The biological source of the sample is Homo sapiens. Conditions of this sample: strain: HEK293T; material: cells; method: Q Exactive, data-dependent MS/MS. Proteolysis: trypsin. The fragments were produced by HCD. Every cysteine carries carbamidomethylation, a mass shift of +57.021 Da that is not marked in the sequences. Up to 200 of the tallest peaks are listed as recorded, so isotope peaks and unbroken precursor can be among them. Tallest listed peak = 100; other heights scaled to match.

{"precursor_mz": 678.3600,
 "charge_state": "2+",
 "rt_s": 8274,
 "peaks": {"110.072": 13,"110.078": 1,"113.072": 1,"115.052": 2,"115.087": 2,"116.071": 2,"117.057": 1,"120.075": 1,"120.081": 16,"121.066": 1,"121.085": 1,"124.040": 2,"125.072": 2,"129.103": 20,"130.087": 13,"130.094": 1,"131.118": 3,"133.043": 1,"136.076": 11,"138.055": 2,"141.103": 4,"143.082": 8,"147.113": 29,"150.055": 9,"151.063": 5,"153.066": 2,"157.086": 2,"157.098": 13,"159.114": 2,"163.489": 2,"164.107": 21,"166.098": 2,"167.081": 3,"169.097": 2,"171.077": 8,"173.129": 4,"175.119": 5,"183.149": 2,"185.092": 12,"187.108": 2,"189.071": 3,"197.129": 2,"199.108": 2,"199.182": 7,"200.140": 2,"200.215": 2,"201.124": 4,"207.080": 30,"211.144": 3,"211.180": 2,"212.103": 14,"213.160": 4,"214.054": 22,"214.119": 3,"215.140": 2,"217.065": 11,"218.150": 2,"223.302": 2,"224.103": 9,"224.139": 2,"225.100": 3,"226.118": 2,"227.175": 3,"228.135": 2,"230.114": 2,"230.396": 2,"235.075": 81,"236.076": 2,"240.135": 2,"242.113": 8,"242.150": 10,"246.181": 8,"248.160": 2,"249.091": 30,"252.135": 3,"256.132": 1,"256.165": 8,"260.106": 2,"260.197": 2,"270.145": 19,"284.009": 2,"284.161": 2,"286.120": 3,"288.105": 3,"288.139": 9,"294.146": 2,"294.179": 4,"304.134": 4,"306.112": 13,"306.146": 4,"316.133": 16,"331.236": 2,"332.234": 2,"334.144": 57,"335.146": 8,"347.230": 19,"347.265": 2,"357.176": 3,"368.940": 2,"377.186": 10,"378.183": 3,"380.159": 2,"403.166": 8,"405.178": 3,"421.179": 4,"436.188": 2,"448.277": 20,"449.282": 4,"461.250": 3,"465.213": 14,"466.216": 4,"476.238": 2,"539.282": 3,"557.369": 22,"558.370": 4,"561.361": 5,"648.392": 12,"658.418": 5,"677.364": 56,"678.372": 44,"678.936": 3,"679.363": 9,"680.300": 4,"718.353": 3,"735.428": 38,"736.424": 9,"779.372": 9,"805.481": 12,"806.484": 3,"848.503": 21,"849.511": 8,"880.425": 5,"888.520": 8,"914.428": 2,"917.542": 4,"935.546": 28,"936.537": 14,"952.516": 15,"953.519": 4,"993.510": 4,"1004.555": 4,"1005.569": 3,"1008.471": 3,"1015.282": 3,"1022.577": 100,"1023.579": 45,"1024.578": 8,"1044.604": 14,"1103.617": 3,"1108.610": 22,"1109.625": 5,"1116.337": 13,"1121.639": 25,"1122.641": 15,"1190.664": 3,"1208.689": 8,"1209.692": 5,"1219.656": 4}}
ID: M[Oxidation]SVSSLSSITSLK
Match confidence: 0.99
Molecular formula: C56H102N14O22S; Error: +3.0 ppm; Organism: Homo sapiens; Observed mass: 1354.705 Da; Order not fixed by the main ion series: none
Fragment matches:
ion	m/z
y1-H2O	129.103
y1-NH3	130.087
y1	147.113
SV-CO internal	159.114
SV-H2O internal	169.097
b2-CH4SO	171.077
SL-CO internal	173.129
SV internal	187.108
IT-H2O internal	197.129
SL internal	201.124
a2	207.080
IT internal	215.140
b2-H2O	217.065
b2	235.075
b2 iso1	236.076
y2	260.197
b3-CH4SO	270.145
a3	306.146
b3-H2O	316.133
b3	334.144
b3 iso1	335.146
y3	347.230
b4-CH4SO	357.176
b4-H2O	403.166
b4	421.179
y4	448.277
y4 iso1	449.282
y5	561.361
y6	648.392
y7	735.428
y7 iso1	736.424
y8	848.503
y8 iso1	849.511
y9-H2O	917.542
y9	935.546
y10-H2O	1004.555
y10	1022.577
y10 iso1	1023.579
y10 iso2	1024.578
y11	1121.639
y11 iso1	1122.641
y12-H2O	1190.664
y12	1208.689
y12 iso1	1209.692